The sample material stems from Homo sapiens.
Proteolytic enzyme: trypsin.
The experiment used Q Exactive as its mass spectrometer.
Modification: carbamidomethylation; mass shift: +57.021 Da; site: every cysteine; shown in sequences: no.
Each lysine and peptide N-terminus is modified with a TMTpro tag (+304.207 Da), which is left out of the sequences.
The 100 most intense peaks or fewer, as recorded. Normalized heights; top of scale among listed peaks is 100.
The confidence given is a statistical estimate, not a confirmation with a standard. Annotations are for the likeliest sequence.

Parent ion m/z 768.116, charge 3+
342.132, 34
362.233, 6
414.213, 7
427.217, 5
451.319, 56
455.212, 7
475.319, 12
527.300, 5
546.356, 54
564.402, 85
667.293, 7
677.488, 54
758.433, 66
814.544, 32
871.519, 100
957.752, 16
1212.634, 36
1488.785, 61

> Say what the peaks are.
b1 (362.233), int. LYH (414.213), y1 (451.319), int. DLPE (455.212), b2 (475.319), int. LYHL (527.300), b3 (546.356), y2 (564.402), int. PDLPED (667.293), y3 (677.488), b5 (758.433), y4 (814.544), b6 (871.519), b9 (1212.634), b11 (1488.785)

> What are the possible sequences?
{"GLAPDLPEDLYHLIK": 0.99}

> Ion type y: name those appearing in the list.
y1, y2, y3 and y4.

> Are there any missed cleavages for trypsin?
Count: 0.